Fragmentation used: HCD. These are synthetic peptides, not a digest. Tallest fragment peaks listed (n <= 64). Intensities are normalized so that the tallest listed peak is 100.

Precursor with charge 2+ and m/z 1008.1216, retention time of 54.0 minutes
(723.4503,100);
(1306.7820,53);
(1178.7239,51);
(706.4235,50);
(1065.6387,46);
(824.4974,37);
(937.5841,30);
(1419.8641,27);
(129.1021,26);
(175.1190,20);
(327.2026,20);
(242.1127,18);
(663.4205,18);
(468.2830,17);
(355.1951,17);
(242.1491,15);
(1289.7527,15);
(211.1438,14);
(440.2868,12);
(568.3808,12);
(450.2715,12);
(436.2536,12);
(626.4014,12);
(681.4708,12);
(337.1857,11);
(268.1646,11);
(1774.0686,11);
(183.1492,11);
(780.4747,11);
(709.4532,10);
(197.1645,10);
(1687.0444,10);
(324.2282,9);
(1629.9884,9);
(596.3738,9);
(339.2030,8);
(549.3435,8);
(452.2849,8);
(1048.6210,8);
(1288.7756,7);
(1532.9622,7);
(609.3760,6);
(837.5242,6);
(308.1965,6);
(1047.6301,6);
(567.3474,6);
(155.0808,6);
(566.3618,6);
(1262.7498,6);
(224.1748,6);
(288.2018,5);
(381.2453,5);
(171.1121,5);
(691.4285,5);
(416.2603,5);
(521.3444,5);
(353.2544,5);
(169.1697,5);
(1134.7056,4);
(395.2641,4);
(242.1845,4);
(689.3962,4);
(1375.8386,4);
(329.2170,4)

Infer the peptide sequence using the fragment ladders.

Since the precursor at m/z 1008.1216 has charge 2+, its neutral mass is 2014.229 Da.

y ions in order from the C-terminus, measured from water plus a proton (19.018):
y1 175.1190: +156.1012 = R
y2 288.2018: +113.0828 = L/I
y3 416.2603: +128.0585 = Q
y5 626.4014: +210.1411 = a gap that fits L/I + P (order open)
y6 723.4503: +97.0489 = P
y7 824.4974: +101.0471 = T
y8 937.5841: +113.0867 = L/I
y9 1065.6387: +128.0546 = Q
y10 1178.7239: +113.0852 = L/I
y11 1306.7820: +128.0581 = Q
y12 1419.8641: +113.0821 = L/I
y13 1532.9622: +113.0981 = L/I
y15 1687.0444: +154.0822 = a gap that fits G + P (order open)
y16 1774.0686: +87.0242 = S
Between the last y ion and the whole peptide (MH+): 241.17 = a gap that fits K + L/I (order open)

b series from the N-terminal end, starting value H+ (1.007):
b2 242.1845: +241.1772 = a gap that fits K + L/I (order open)
b3 329.2170: +87.0325 = S
b ion 596.3738: +267.1568 = an unassigned stretch
b ion 709.4532: +113.0794 = L/I
b ion 837.5242: +128.0710 = Q

These singly charged ions give only part of the sequence: {241.1772}S{154.0822}LLQLQLTP{210.1411}QLR. I and L are not distinguished.

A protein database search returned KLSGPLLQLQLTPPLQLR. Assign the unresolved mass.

The gap of 241.1772 is KL, calculated 241.179.
The gap of 154.0822 is GP, calculated 154.074.
The gap of 210.1411 is PL, calculated 210.137.
Its calculated mass is 2014.230 Da, and the precursor gives 2014.229.

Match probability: 99%
Marked peaks:
m/z 155.08: internal-GP
m/z 175.12: y1
m/z 183.15: internal-PL-28
m/z 211.14: internal-PL
m/z 224.17: b2-18
m/z 242.11: internal-SGP
m/z 242.15: internal-LQ
m/z 242.18: b2
m/z 268.16: internal-GPL
m/z 288.20: y2
m/z 308.20: internal-PPL
m/z 324.23: internal-PLL
m/z 329.22: b3
m/z 339.20: internal-PLQ
m/z 355.20: internal-LSGP
m/z 416.26: y3
m/z 436.25: internal-PPLQ
m/z 452.28: internal-PLLQ
m/z 568.38: a6
m/z 596.37: b6
m/z 609.38: y5-17
m/z 626.40: y5
m/z 706.42: y6-17
m/z 709.45: b7
m/z 723.45: y6
m/z 824.50: y7
m/z 837.52: b8
m/z 937.58: y8
m/z 1047.63: y9-18
m/z 1048.62: y9-17
m/z 1065.64: y9
m/z 1178.72: y10
m/z 1288.78: y11-18
m/z 1289.75: y11-17
m/z 1306.78: y11
m/z 1419.86: y12
m/z 1532.96: y13
m/z 1629.99: y14
m/z 1687.04: y15
m/z 1774.07: y16